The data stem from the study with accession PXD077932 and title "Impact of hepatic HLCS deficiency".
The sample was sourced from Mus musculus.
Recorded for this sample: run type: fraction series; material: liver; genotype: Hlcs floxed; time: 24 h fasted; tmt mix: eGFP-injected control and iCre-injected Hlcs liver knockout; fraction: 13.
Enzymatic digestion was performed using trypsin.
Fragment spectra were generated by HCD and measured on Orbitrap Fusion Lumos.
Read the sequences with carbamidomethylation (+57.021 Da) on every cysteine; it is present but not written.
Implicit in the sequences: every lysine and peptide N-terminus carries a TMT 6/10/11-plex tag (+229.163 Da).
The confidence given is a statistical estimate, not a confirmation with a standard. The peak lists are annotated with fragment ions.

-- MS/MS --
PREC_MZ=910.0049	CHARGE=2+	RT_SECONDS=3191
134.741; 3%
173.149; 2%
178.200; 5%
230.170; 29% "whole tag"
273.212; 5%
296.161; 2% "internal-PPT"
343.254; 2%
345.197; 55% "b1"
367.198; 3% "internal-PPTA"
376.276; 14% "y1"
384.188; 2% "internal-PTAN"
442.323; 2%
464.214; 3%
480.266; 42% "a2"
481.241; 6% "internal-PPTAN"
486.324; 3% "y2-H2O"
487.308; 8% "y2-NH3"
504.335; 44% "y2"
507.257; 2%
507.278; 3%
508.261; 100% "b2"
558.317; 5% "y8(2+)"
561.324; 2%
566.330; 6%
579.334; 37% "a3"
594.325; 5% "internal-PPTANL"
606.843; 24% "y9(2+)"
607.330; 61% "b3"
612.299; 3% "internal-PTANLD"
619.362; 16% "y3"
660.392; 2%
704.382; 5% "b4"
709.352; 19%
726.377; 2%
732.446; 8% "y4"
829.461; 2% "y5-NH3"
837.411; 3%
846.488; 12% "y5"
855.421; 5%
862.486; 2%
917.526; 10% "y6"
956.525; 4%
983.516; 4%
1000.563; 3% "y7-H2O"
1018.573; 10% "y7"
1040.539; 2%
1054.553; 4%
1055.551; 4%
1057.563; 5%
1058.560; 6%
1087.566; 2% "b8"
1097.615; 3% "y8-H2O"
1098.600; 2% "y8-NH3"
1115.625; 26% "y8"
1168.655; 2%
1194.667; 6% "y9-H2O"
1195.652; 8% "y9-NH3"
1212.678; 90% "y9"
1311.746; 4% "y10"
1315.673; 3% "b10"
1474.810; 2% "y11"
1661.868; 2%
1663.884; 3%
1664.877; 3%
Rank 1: DYVPPTANLDQK
Certainty: near certain
Other possibilities: none found
Theoretical neutral mass: 1817.9929 Da; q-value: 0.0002; Source protein: Staphylococcal nuclease domain-containing protein 1 (Snd1, Q78PY7); Location: 328-339; Taxon: Mus musculus; Residues the ladder does not order: none